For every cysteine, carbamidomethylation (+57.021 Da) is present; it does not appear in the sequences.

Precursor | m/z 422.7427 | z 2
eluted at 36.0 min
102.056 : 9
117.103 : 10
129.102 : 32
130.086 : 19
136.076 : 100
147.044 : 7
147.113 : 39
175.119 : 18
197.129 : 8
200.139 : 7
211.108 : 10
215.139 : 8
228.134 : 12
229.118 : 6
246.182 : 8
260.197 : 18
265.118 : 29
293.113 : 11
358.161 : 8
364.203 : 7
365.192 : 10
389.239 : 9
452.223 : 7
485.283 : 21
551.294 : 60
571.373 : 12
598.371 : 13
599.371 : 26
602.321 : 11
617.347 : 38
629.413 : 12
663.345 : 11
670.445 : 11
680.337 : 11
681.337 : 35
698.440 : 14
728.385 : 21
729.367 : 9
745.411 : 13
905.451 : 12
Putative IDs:
1) VQEVELK, very high, 98%
Formula: C37H65N9O13 | Mass error: +0.8 ppm | Bonds covered: 5 of 6 | Precursor neutral mass: 843.471 Da | Order not fixed by the main ion series: E3-V4
Peak identities:
| m/z | ion |
|---|---|
| 102.056 | imm(E) |
| 129.102 | y1-H2O |
| 130.086 | y1-NH3 |
| 147.113 | y1 |
| 200.139 | a2 |
| 211.108 | b2-NH3 |
| 228.134 | b2 |
| 260.197 | y2 |
| 358.161 | internal EVE |
| 364.203 | y6-H2O²⁺ |
| 389.239 | y3 |
| 617.347 | y5 |
| 728.385 | y6-NH3 |
| 745.411 | y6 |

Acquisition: Sample: Drosophila melanogaster. Sample details: strain: w1118; material: sperm from seminal vesicles; time: 7 days old; medium: cornmeal medium. enzyme=trypsin. Run on Q Exactive.